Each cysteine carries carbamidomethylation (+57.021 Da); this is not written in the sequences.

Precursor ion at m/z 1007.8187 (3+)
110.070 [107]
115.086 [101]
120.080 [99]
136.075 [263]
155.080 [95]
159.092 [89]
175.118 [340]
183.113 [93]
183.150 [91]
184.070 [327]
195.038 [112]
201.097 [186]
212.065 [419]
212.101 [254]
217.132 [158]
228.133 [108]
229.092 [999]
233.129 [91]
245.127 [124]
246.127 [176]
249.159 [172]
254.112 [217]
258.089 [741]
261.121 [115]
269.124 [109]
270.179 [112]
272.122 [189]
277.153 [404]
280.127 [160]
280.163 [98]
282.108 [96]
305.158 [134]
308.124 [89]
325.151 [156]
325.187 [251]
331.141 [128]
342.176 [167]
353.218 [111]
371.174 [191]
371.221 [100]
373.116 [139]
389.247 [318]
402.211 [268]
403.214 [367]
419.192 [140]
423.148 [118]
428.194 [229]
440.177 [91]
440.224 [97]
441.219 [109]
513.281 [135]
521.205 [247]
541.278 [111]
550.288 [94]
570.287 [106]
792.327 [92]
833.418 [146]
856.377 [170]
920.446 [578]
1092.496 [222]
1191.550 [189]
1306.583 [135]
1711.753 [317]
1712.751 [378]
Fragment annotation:
m/z 175.118: y1
m/z 389.247: y3
m/z 833.418: y7
m/z 920.446: y8
m/z 1092.496: y10
m/z 1191.550: y11
m/z 1306.583: y12
m/z 1711.753: y16
m/z 856.377: y16(2+)
m/z 229.092: b2
m/z 342.176: b3
m/z 212.065: b2-NH3
m/z 325.151: b3-NH3
m/z 440.177: b4-NH3
m/z 201.097: a2
m/z 269.124: internal PGN
m/z 270.179: internal GLV
m/z 272.122: internal DVG
m/z 331.141: internal CIG
m/z 371.174: internal PCI
m/z 373.116: internal DPC
m/z 428.194: internal PCIG
m/z 521.205: internal PGNHD
m/z 541.278: internal PCIGL
m/z 110.070: imm. H
m/z 1712.751: y16+i
Peptide matches:
#1 NNLDPCIGLVTLPGNHDVGDSPTMDTIR (90%)
Calculated monoisotopic mass: 3020.4332 Da; Error: +0.4 ppm; Share of listed intensity explained: 50%; Cleavages seen: 10 of 27; Organism: Clonorchis sinensis; Specificity: one end was not made by the enzyme

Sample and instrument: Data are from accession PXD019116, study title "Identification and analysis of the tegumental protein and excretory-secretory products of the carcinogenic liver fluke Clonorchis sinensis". The study's record names Rattus norvegicus and Clonorchis sinensis. Sample conditions: time: adult stage. Digestion was done with trypsin. The measurements were made on LTQ Orbitrap Elite.